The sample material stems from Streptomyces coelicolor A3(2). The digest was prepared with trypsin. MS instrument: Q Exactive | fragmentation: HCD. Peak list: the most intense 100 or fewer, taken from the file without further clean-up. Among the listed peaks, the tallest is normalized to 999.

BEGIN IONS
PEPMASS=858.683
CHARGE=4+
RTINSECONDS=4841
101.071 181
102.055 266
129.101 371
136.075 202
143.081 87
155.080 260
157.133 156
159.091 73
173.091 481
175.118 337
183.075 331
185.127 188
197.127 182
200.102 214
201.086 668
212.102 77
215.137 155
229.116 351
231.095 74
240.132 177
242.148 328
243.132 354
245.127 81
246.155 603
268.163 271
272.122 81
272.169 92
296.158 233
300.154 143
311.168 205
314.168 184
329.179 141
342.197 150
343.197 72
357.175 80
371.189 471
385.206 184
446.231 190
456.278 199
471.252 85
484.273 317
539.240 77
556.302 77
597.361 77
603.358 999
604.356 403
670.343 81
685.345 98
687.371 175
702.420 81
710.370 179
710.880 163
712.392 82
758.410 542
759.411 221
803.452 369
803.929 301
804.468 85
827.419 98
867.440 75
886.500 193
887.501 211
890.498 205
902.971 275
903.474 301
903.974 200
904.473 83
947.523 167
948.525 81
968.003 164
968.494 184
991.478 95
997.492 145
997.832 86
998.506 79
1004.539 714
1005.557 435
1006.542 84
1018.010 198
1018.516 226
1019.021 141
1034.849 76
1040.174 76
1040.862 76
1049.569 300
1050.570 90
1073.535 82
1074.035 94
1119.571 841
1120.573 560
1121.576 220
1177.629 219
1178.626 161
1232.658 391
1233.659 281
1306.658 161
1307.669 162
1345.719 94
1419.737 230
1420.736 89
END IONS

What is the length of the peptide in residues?
The peptide is 32 residues long.

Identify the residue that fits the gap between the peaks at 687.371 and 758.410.
gap=71.039; residue=alanine (A); residue mass=71.037

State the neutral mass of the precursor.
In daltons, 3430.703, from (m/z − 1.00728) × 4.

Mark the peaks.
m/z 101.071: imm(Q)
m/z 102.055: a1
m/z 136.075: imm(Y)
m/z 173.091: a2
m/z 175.118: y1
m/z 183.075: b2-H2O
m/z 201.086: b2
m/z 246.155: y2
m/z 272.122: int AEA
m/z 296.158: b3-H2O
m/z 300.154: int IEG
m/z 311.168: int EKA-H2O
m/z 314.168: b3
m/z 329.179: int EKA
m/z 342.197: int VLE
m/z 343.197: int VLE M+1
m/z 357.175: int IEGG
m/z 371.189: y7-NH3(2+)
m/z 385.206: int LAEA
m/z 446.231: y4
m/z 539.240: b6-H2O
m/z 670.343: b7
m/z 687.371: y6
m/z 710.370: y12(2+)
m/z 758.410: y7
m/z 759.411: y7 M+1
m/z 867.440: y15(2+)
m/z 886.500: y8
m/z 887.501: y8 M+1
m/z 902.971: y16(2+)
m/z 903.474: y16(2+) M+1
m/z 903.974: y16(2+) M+2
m/z 904.473: y16(2+) M+3
m/z 1018.010: y18(2+)
m/z 1018.516: y18(2+) M+1
m/z 1019.021: y18(2+) M+2
m/z 1040.174: y29(3+)
m/z 1049.569: y9
m/z 1050.570: y9 M+1
m/z 1073.535: y19-NH3(2+)
m/z 1074.035: y19-NH3(2+) M+1
m/z 1177.629: y10
m/z 1178.626: y10 M+1
m/z 1306.658: y11
m/z 1307.669: y11 M+1
m/z 1419.737: y12
m/z 1420.736: y12 M+1

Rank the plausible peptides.
EAIEGGIEKAEAAQTEAQSVLEQYKAQLAEAR
Match confidence: high, 99%
Close rivals: -
Likely also present: AAVELLDGGSTVPFIAR, 2+, precursor 858.46. Ions: b2 143.081, b3 242.148, b5 484.273, y5 603.358, y6 702.420, y8 890.498, y9 947.523, y10 1004.539, y11 1119.571, y12 1232.658